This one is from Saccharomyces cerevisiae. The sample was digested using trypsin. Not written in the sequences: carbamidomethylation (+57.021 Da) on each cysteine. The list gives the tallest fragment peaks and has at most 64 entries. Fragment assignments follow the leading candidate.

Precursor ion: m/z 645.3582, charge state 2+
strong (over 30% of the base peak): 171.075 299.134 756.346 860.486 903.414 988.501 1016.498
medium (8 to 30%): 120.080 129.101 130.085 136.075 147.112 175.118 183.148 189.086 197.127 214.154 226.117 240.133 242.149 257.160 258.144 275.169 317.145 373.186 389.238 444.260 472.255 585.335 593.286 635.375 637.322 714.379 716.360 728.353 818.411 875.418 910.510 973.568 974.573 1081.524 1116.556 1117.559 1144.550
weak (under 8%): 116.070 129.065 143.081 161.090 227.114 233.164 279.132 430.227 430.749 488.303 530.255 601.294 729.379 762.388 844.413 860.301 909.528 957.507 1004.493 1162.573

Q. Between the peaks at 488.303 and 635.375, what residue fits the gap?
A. The spacing of 147.072 matches phenylalanine (F), whose residue mass is 147.068.

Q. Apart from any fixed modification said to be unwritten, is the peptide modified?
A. No, none.

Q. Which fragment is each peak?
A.
147.112 → y_1
389.238 → y_3
488.303 → y_4
635.375 → y_5
860.486 → y_7
430.749 → y_7++
973.568 → y_8
189.086 → b_2
317.145 → b_3
430.227 → b_4
129.101 → y_1-H2O
130.085 → y_1-NH3
258.144 → y_2-H2O
171.075 → b_2-H2O
299.134 → b_3-H2O
637.322 → b_6-H2O
161.090 → a_2
373.186 → PQF internal
472.255 → PQFV internal
585.335 → PQFVL internal
714.379 → PQFVLE internal
120.080 → F immonium

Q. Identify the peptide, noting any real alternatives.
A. STQIPQFVLEK
Match confidence: secure, 99%

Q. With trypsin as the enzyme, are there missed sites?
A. Zero missed sites.

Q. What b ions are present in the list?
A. b2, b3 and b4.

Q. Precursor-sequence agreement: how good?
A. Compared with the calculated m/z (645.3586), the error amounts to -0.7 ppm.